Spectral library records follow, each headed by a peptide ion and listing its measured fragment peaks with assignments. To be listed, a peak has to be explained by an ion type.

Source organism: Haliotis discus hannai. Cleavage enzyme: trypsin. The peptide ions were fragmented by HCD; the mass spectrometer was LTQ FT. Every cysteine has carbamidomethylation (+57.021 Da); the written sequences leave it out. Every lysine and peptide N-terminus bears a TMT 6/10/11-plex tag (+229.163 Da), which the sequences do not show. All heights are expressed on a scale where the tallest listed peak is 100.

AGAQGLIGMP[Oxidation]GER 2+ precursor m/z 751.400
158.092	13	y1-17
175.119	51	y1
230.170	100	tag ion
273.212	12	a1
300.118	11	internal-P[Oxidation]GE
301.207	14	b1
330.232	3	a2
358.228	14	b2
401.270	8	a3
429.265	18	b3
457.203	31	y4-17
474.230	14	y4
529.329	4	a4
557.323	9	b4
605.269	3	y5
614.345	19	b5
662.291	9	y6
699.434	11	a6
727.428	21	b6
775.375	6	y7
840.513	11	b7
897.533	19	b8
945.480	9	y9
1000.580	4	a9
1028.576	7	b9
1073.537	4	y10
1201.598	12	y12
How sure: confident

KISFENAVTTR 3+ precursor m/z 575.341
120.081	11	imm. F
158.092	17	y1-17
175.107	4	internal-TT-28
175.119	62	y1
185.092	5	internal-TT-18
186.087	4	internal-NA
203.102	7	internal-TT
230.170	76	tag ion
259.140	13	y2-17
276.166	11	y2
294.217	24	b1^2
315.129	4	internal-ENA
350.759	10	b2^2
360.186	11	y3-17
377.214	13	y3
394.275	34	b3^2
467.810	14	b4^2
476.282	11	y4
532.330	39	b5^2
547.319	14	y5
569.337	9	prec-18^3
569.669	11	prec-17^3
580.345	4	b6-18^2
587.427	11	b1
589.352	100	b6^2
624.870	70	b7^2
644.334	6	y6-17
661.362	30	y6
674.406	12	b8^2
715.923	12	b9-18^2
724.926	3	b9^2
725.429	4	b9^2+i
787.543	3	b3
790.403	16	y7
937.474	11	y8
1024.505	25	y9
1137.586	21	y10
1177.696	3	b6
How sure: confident